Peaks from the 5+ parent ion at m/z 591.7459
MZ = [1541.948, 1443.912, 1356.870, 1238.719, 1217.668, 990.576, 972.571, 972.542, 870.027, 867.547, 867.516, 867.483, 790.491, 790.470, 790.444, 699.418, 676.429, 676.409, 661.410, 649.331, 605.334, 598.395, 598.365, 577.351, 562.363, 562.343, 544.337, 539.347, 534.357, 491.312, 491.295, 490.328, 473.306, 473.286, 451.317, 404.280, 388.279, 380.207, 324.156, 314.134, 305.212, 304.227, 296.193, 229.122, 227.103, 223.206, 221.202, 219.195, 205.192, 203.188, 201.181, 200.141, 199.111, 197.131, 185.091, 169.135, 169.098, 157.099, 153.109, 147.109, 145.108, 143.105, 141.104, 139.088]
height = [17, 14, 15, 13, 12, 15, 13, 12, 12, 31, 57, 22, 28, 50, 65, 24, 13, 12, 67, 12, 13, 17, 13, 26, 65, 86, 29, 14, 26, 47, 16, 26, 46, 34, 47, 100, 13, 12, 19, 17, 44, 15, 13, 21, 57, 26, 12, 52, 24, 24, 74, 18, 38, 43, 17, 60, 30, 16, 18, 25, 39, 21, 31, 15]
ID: (itraq8)-VSAVEISPEPVVSGK(itraq8)PATFK(itraq8) [very strong]
Error: -11.0 ppm
Bonds covered: 11 of 19
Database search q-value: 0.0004
From protein: MD-2-related lipid-recognition domain-containing protein (Ahy_B03g067213, A0A445A645)
Species: Arachis hypogaea
Fragment annotation:
305.21 tag ion
314.13 SPE internal
324.16 PEP internal
404.28 b1
451.32 y1
473.31 b2-H2O
491.31 b2
534.36 a3
544.34 b3-H2O
562.34 b3
598.40 y2
661.41 b4
676.43 VSGK(itraq8) internal
790.47 b5
867.52 y5
870.03 y11²⁺
972.57 b7-H2O
990.58 b7
1356.87 y7

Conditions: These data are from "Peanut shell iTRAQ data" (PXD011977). Origin (species): Arachis hypogaea. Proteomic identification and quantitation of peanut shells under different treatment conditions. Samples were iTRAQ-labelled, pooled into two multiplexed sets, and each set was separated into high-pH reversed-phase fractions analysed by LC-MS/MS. Conditions of this sample: run type: fraction series; material: shell; extract: high-pH reversed-phase peptide fraction; itraq channels: mixed treatment conditions. The peptides come from proteins digested with trypsin. Acquisition was done on TripleTOF 5600.